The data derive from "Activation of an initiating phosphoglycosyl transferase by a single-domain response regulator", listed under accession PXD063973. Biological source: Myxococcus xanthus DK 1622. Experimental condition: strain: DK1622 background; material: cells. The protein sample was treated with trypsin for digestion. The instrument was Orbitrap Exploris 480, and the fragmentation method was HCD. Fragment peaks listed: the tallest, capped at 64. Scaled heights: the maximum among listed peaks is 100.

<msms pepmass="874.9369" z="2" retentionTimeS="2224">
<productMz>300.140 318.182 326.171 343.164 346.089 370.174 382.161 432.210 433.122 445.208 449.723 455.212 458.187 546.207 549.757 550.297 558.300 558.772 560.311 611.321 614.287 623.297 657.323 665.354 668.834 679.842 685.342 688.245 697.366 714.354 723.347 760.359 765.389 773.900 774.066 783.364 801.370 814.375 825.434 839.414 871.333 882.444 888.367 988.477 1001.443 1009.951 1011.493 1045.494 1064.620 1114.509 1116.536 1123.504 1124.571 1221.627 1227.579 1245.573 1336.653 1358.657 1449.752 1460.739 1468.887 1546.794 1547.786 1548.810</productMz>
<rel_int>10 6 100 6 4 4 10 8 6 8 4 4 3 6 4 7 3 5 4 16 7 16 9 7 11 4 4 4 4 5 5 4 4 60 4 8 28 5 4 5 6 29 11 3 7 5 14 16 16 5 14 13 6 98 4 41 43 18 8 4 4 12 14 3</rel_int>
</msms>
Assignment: AMPIDPLEGQFFIDR [high, 99%]
Formula: C80H121N19O23S | Theoretical neutral mass: 1747.8603 Da | Precursor mass error: -0.6 ppm | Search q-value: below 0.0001 | Protein's organism: Myxococcus xanthus | Neutral mass: 1747.859 Da
Matched peaks: internal PID = 326.171; y10 = 1221.627; y13^2 = 773.900; y11 = 1336.653; y7 = 882.444; y10^2 = 611.321; y13 13C = 1547.786; y8 = 1011.493; y13 = 1546.794; y11^2 = 668.834; b3 = 300.140; y12 = 1449.752; y4 = 550.297; internal PIDPLE = 665.354; y9 = 1124.571; y14^2 = 839.414; y13-NH3^2 = 765.389; internal DPLE = 455.212; y6 = 825.434; y5 = 697.366